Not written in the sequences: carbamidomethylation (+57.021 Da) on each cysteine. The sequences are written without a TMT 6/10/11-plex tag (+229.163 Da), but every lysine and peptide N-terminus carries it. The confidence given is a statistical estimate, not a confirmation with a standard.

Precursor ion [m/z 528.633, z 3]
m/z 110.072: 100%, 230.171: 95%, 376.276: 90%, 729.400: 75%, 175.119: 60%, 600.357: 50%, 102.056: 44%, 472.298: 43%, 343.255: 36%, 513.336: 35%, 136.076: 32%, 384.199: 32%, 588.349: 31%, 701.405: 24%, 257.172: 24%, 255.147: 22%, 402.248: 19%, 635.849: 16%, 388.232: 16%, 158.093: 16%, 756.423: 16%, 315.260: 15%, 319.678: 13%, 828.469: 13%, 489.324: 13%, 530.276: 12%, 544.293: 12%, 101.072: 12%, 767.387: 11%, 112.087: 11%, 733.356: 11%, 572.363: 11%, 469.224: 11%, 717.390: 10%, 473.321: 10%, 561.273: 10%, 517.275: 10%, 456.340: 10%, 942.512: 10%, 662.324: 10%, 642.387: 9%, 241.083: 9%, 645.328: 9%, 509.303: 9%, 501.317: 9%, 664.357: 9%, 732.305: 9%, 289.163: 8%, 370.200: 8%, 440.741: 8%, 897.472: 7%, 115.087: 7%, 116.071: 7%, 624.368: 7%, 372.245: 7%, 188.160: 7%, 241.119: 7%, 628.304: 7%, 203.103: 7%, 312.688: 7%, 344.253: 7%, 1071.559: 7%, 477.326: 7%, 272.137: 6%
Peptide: LEQEVNEHK (99%)
Formula: C63[13C]8H116N16[15N]2O22
Calculated mass: 1582.8721 Da
Share of listed intensity explained: 57%
Cleavages seen: 8 of 8
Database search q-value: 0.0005
Protein match: Rho-associated protein kinase 1 (ROCK1, Q13464)
Protein's organism: Homo sapiens
Precursor neutral mass: 1582.877 Da
Residues the ladder does not order: none
Labelled peaks: 101.07 Imm-Q; 102.06 Imm-E; 110.07 Imm-H; 230.17 intact tag; 257.17 y2^2+; 312.69 y3-H2O^2+; 315.26 a1; 343.26 b1; 370.20 y4-NH3^2+; 376.28 y1; 472.30 b2; 513.34 y2; 572.36 a3; 600.36 b3; 624.37 y3-H2O; 701.41 a4; 729.40 b4; 756.42 y4; 828.47 b5; 942.51 b6; 1071.56 b7

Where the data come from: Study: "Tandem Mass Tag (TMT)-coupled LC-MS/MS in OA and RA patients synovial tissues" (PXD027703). Species of origin: Homo sapiens. The sample: run type: fraction series; material: synovial tissue; mixed groups: rheumatoid arthritis pools and osteoarthritis pools; extract: high pH reversed-phase peptide fraction. Enzymatic digestion was performed using trypsin. The instrument was Q Exactive, and the fragmentation method was HCD.